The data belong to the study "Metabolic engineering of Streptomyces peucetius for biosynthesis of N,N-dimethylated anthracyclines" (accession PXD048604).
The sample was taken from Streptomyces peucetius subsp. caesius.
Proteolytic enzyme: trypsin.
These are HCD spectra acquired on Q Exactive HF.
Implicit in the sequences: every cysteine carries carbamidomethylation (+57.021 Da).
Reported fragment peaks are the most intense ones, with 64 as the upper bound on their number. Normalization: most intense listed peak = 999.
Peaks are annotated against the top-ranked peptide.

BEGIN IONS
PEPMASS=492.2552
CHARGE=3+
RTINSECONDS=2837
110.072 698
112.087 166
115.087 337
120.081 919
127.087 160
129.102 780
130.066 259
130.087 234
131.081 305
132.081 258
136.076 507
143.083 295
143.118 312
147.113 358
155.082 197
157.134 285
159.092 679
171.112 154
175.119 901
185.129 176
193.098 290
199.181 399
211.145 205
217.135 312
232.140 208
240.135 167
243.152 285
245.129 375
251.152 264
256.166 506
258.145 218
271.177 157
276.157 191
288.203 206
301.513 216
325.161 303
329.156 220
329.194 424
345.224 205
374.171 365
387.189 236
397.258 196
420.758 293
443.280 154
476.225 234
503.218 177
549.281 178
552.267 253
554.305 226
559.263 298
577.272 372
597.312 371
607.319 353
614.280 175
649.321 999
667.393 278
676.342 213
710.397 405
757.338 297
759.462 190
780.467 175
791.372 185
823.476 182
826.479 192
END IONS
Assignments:
147.113: y1 +K
276.157: y2 +E
552.267: y4 +FE
649.321: y5 +P
325.161: y5++
185.129: b2 +LA
614.280: b7
129.102: y1-H2O
130.087: y1-NH3
258.145: y2-H2O
387.189: y3-H2O
157.134: a2
374.171: internal PFE
503.218: internal PFEE
120.081: imm F
Leading candidate: LADEAGGLVPFEEK [fairly high]
Molecular formula: C66H103N15O23
Error: +5.9 ppm
Bond coverage: 6 of 13
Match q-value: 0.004
Observed mass: 1473.744 Da
Order not shown by the fragments: L1-A2, D3-G7, L8-V9, F11-E12